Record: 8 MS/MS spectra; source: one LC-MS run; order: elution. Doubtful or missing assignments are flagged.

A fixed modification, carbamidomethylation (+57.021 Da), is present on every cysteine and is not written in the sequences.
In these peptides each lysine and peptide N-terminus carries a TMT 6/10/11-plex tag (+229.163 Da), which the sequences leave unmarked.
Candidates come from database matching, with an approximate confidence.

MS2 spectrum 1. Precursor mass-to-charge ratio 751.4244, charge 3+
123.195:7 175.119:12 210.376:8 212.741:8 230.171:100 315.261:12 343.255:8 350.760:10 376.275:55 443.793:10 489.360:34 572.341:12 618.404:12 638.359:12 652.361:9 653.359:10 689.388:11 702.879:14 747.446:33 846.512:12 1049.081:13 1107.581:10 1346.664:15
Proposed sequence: LKEGQECTVEEIK selected as M+2 0.99
Mods: only the fixed ones | Formula: C89[13C]12H171N20[15N]3O31S | Bond coverage: 10 of 12 | Precursor neutral mass: 2251.251 Da (M+2 peak)
Assigned peaks:
230.171: tag ion
315.261: a1
343.255: b1
350.760: b2²⁺
376.275: y1
443.793: b4²⁺
489.360: y2
572.341: b6²⁺
618.404: y3
652.361: b7²⁺
702.879: b8²⁺
747.446: y4
846.512: y5
1107.581: y7

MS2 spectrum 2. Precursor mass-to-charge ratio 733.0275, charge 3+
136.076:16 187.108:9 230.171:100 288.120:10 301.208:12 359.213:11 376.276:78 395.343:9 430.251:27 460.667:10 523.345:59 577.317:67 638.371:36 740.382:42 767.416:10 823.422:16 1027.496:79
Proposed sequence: AEFYTADVSSEEDFK selected as M+1 0.99
Mods: only the fixed ones | Formula: C93[13C]8H148N18[15N]2O34 | Bond coverage: 9 of 14 | Precursor neutral mass: 2196.061 Da (M+1 peak)
Assigned peaks:
136.076: immonium Y
187.108: internal VS
230.171: tag ion
288.120: internal TAD
301.208: b1
376.276: y1
430.251: b2
523.345: y2
577.317: b3
638.371: y3
740.382: b4
767.416: y4
823.422: b5-H2O
1027.496: b7

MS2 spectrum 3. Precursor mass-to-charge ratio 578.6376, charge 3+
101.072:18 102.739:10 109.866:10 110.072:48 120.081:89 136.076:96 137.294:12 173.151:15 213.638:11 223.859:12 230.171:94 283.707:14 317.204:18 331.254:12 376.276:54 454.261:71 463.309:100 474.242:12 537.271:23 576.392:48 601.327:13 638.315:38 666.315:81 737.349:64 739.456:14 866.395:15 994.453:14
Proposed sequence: FCEAEQYLSK selected as M+1 0.99
Mods: only the fixed ones | Formula: C72[13C]8H123N15[15N]2O23S | Bond coverage: 8 of 9 | Precursor neutral mass: 1732.891 Da (M+1 peak)
Assigned peaks:
101.072: immonium Q
120.081: immonium F
136.076: immonium Y
230.171: tag ion
376.276: y1
463.309: y2
537.271: b2
576.392: y3
638.315: a3
666.315: b3
737.349: b4
739.456: y4
866.395: b5
994.453: b6

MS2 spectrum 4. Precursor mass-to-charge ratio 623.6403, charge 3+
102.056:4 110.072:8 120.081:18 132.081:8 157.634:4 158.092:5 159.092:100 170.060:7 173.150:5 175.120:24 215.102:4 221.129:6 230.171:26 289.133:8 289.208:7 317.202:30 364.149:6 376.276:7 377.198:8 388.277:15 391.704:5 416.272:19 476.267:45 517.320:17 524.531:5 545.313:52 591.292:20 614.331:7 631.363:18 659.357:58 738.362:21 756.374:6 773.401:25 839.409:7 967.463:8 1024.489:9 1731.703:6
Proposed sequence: SVENWGGATFDVAMR 0.99
Mods: only the fixed ones | Formula: C79[13C]4H126N21[15N]O25S | Bond coverage: 12 of 14 | Precursor neutral mass: 1867.899 Da | Specificity: one end was not made by the enzyme
Assigned peaks:
102.056: immonium E
120.081: immonium F
158.092: y1-NH3
159.092: immonium W
175.120: y1
215.102: internal DV
230.171: tag ion
289.133: y2-NH3
289.208: a1
317.202: b1
364.149: internal TFD
377.198: y3
388.277: a2
416.272: b2
476.267: y4
517.320: a3
545.313: b3
591.292: y5
631.363: a4
659.357: b4
738.362: y6
839.409: y7
967.463: y9
1024.489: y10

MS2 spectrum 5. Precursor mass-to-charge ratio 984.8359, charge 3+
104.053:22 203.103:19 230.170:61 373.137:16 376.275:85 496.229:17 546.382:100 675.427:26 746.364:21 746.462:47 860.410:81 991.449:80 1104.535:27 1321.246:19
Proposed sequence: WNTDNMLTTEVSVEDQLAEGLK selected as M+1 0.90
Mods: only the fixed ones | Formula: C122[13C]8H209N29[15N]2O44S | Bond coverage: 8 of 21 | Precursor neutral mass: 2951.486 Da (M+1 peak)
Assigned peaks:
104.053: immonium M
203.103: internal TT
230.170: tag ion
373.137: internal EDQ
376.275: y1
546.382: y3
675.427: y4
746.364: b4
746.462: y5
860.410: b5
991.449: b6
1104.535: b7

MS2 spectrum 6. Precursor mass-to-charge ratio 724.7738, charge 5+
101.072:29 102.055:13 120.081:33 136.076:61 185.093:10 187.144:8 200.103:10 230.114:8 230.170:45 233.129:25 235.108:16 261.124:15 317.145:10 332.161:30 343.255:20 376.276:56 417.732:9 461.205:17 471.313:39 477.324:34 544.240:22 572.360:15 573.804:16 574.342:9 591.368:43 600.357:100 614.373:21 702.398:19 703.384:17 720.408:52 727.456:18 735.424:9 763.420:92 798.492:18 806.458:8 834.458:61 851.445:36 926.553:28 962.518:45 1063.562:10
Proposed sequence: LQEYAQTTSQALTPYAETISTQLMENTK selected as M+1 0.80
Precursor neutral mass: 3618.833 Da (M+1 peak)
Assigned peaks:
101.072: immonium Q
102.055: immonium E
136.076: immonium Y
200.103: internal AQ
230.114: internal QT
230.170: tag ion
233.129: internal PY-CO
235.108: internal YA
261.124: internal PY
317.145: internal TSQ
332.161: internal PYA
343.255: b1
376.276: y1
461.205: internal PYAE
471.313: b2
477.324: y2
572.360: a3
574.342: y3-NH3
591.368: y3
600.357: b3
702.398: y4-H2O
703.384: y4-NH3
720.408: y4
735.424: a4
763.420: b4
806.458: a5
834.458: b5
851.445: y5
962.518: b6
1063.562: b7

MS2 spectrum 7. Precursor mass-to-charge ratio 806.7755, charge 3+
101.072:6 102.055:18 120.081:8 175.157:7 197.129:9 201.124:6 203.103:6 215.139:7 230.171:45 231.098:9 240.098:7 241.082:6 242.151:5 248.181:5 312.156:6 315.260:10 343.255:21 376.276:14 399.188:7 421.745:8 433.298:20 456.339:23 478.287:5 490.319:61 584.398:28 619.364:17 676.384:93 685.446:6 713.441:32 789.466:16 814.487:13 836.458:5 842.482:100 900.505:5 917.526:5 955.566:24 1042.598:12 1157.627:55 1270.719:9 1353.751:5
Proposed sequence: ILQEEISDLTEQLGEGGK selected as M+1 0.99
Mods: only the fixed ones | Formula: C99[13C]8H179N23[15N]2O37 | Bond coverage: 16 of 17 | Precursor neutral mass: 2417.305 Da (M+1 peak)
Assigned peaks:
101.072: immonium Q
102.055: immonium E
197.129: internal LT-H2O
201.124: internal IS
203.103: internal TE-CO
215.139: internal LT
230.171: tag ion
231.098: internal TE
242.151: internal LQ
315.260: a1
343.255: b1
376.276: y1
433.298: y2
456.339: b2
490.319: y3
584.398: b3
619.364: y4
676.384: y5
685.446: a4
713.441: b4
789.466: y6
814.487: a5
842.482: b5
900.505: y7-NH3
917.526: y7
955.566: b6
1042.598: b7
1157.627: b8
1270.719: b9
1353.751: b10-H2O

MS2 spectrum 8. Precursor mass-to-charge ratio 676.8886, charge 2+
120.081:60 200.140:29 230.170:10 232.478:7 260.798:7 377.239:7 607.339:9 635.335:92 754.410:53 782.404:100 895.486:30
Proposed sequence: FSGNFLVNLL 0.85
Mods: only the fixed ones | Formula: C62[13C]4H102N13[15N]O16 | Bond coverage: 4 of 9 | Precursor neutral mass: 1351.763 Da | Specificity: one end was not made by the enzyme
Assigned peaks:
120.081: immonium F
230.170: tag ion
377.239: b1
607.339: a4
635.335: b4
754.410: a5
782.404: b5
895.486: b6

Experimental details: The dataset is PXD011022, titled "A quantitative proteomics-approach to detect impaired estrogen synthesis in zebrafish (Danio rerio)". In terms of species, the sample is from Danio rerio. The sample: material: liver; time: 21 days exposure. Digestion enzyme: trypsin. Data were collected on Q Exactive.